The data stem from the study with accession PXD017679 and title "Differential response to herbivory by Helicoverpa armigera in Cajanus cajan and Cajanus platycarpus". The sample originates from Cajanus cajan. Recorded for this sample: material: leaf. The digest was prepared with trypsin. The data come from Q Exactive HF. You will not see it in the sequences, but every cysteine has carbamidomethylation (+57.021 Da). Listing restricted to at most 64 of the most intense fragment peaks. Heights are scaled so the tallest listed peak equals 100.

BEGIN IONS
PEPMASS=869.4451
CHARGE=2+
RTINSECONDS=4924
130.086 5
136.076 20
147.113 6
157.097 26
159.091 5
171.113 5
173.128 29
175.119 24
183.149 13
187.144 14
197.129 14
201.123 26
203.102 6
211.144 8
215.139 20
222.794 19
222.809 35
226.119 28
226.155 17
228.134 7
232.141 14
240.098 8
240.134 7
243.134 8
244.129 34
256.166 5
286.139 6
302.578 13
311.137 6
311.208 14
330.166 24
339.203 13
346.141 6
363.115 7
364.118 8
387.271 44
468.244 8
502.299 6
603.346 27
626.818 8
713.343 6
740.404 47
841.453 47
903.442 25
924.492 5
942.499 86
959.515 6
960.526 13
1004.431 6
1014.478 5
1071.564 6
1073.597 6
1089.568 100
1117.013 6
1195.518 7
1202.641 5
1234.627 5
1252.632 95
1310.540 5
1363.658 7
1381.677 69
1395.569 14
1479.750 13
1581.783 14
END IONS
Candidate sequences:
- GVSLEYFTTHTDLVR 99%
Mods: none | Molecular formula: C78H120N20O25 | Matched intensity: 70% | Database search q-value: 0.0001 | Protein match: dihydropyrimidine dehydrogenase (NADP(+)) (KK1_037821, A0A151REK5) | Location: 373-387 | Observed mass: 1736.876 Da | Order taken from the database: G1-V2, L13-V14
Fragment annotation:
imm Y 136.076
b2 157.097
internal SL-28 173.128
y1 175.119
internal SL 201.123
internal TT 203.102
internal LE-28 215.139
b3-18 226.119
internal LE 243.134
b3 244.129
internal YF 311.137
internal SLE 330.166
b4-18 339.203
y3 387.271
b5-18 468.244
y4 502.299
y5 603.346
y10^2 626.818
y6 740.404
y7 841.453
y8-18 924.492
y8 942.499
y9-18 1071.564
y9 1089.568
y10-18 1234.627
y10 1252.632
y11-18 1363.658
y11 1381.677
y13 1581.783